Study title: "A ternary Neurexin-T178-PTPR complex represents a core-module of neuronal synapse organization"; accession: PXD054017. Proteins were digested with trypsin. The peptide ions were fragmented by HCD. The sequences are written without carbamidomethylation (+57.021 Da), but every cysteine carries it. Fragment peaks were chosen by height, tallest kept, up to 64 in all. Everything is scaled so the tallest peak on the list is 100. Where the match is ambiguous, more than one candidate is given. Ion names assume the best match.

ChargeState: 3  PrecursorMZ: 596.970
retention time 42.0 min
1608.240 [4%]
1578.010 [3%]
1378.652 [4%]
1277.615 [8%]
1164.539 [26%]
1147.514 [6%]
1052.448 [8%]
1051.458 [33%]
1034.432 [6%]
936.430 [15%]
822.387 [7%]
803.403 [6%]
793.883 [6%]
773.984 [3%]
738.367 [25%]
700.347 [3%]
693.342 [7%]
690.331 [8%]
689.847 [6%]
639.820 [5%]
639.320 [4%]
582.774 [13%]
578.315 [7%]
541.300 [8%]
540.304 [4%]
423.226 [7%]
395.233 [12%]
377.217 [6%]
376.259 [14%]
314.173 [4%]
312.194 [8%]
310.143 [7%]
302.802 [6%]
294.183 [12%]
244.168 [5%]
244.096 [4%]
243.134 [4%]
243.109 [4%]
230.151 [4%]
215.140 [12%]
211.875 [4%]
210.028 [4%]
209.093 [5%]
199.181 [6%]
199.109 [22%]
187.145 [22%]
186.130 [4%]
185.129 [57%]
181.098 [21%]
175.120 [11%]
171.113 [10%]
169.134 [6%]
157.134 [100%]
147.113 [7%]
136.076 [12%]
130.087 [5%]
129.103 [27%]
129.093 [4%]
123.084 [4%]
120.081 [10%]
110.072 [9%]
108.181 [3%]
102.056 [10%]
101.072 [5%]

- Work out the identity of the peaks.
  a2 (157.13), b2 (185.13), y9 (1051.46), y1-H2O (129.10), y10 (1164.54), y13²⁺ (738.37), int PT (199.11), int TI-CO (187.15), int PT-H2O (181.10), y8 (936.43), y3 (376.26), y10²⁺ (582.77), int TI (215.14), int PTI-H2O (294.18), int PT-CO (171.11), imm E (102.06), int PTI (312.19), y11 (1277.62), y5 (578.32), y6 (693.34), y1 (147.11), y7 (822.39), y10-NH3 (1147.51), y14-H2O²⁺ (793.88), y9-NH3 (1034.43), y12²⁺ (689.85), y1-NH3 (130.09), y11²⁺ iso1 (639.82), int TK (230.15), b3 (314.17), int LE (243.13), y11²⁺ (639.32), int PTILD (540.30)

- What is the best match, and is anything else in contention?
  ALEPTILDNEDSDTKK
Match probability: 99%
Also possible: none close

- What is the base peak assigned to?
  Ion a2 is the peak at m/z 157.134: the first 2 residues (AL), charge 1+, minus CO.

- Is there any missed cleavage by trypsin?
  No cut occurred after K15, so the count is 1.

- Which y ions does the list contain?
  y1, y3, y5, y6, y7, y8, y9, y10, y11, y12 and y13.

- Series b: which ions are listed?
  b2 and b3.